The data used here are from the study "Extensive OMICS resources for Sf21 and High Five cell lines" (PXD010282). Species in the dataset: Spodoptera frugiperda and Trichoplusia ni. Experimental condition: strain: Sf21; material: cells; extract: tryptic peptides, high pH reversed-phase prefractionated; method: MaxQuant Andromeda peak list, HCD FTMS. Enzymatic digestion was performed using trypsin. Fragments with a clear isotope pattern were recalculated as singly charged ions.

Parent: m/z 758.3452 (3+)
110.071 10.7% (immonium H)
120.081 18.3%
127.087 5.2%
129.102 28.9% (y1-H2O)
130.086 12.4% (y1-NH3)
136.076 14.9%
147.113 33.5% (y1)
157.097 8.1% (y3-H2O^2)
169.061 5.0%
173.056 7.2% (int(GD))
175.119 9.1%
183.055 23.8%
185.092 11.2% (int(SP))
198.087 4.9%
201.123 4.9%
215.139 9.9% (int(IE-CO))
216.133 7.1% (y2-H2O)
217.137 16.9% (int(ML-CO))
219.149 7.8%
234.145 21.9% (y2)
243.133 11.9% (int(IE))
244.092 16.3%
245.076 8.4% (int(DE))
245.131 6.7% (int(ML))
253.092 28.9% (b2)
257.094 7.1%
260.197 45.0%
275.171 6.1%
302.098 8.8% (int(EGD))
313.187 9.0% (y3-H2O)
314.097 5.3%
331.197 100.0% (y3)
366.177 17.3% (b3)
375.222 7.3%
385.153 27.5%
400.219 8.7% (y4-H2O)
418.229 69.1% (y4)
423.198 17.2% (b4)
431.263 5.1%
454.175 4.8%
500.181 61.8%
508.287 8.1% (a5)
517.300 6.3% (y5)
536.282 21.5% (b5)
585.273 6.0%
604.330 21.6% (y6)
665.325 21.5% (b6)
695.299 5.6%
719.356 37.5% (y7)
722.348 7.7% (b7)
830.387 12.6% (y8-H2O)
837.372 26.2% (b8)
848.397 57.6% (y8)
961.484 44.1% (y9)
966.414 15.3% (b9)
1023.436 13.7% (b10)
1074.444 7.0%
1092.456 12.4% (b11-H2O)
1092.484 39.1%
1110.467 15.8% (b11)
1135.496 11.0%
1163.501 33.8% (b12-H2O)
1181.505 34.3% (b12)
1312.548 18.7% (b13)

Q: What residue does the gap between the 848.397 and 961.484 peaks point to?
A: They sit 113.087 apart, and that matches leucine or isoleucine (L/I) (residue mass 113.084).

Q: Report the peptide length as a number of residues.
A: It has 22 residues.

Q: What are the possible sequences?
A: DHLGIEGDEGSAMLEDSVSPSK (0.99)

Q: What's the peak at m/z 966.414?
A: The m/z 966.414 peak is b9, meaning the first 9 residues (DHLGIEGDE), charge 1+.

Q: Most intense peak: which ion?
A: Identity of m/z 331.197: y3 - the last 3 residues (PSK), charge 1+.